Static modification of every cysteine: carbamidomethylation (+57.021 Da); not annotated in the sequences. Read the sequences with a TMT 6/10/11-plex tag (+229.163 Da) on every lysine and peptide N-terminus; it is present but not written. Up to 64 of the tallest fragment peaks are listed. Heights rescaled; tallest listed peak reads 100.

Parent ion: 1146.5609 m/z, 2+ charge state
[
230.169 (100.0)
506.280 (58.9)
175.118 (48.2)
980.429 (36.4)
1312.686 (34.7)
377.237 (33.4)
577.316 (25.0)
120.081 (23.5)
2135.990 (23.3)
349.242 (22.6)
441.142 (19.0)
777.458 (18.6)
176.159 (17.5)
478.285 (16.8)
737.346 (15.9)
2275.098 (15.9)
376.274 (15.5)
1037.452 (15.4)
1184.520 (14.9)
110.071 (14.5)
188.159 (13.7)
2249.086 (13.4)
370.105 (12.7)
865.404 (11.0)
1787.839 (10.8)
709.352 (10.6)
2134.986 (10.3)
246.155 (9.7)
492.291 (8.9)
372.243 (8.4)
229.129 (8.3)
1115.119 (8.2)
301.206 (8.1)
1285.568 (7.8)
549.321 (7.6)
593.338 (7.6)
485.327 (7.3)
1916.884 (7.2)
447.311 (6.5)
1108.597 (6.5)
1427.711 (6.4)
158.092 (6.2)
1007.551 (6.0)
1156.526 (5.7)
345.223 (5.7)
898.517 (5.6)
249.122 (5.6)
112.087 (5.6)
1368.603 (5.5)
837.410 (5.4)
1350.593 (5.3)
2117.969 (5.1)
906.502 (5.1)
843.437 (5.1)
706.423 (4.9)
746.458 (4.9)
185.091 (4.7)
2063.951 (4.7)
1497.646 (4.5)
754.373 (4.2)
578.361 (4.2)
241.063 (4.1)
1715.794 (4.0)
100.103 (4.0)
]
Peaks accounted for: y1 +R (175.12), y2 +A (246.16), y3 +V (345.22), y4 +F (492.29), y5 +T (593.34), y6 +L (706.42), y7 +A (777.46), y8 +E (906.50), y9 +T (1007.55), y10 +T (1108.60), y12 +GF (1312.69), y13 +D (1427.71), y15 +CQ (1715.79), b1 +F (377.24), b2 +E (506.28), b3 +A (577.32), b4 +C (737.35), b5 +Q (865.40), b6 +D (980.43), b7 +G (1037.45), b8 +F (1184.52), b9 +T (1285.57), y1-NH3 (158.09), y2-NH3 (229.13), b10-H2O (1368.60), b11-H2O (1497.65), a1 (349.24), a2 (478.29), a3 (549.32), a4 (709.35), a5 (837.41), a8 (1156.53), int. FT (249.12), imm(R-NH3) (112.09), imm(F) (120.08), whole tag (230.17)
Assignment: FEACQDGFTTEALTFVAR (prob. 0.99)
Error: -1.0 ppm
Matched intensity: 70%
Backbone bonds with an ion: 17 of 17
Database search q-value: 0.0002
Protein: Rho GTPase-activating protein 44 (NEMVEDRAFT_v1g159777, A7RKJ0)
Species: Nematostella vectensis
Neutral mass: 2291.107 Da

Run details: The biological material was derived from Nematostella vectensis. Sample details: material: decellularized mesoglea (extracellular matrix). The protease used was trypsin. The experiment used Q Exactive as its mass spectrometer.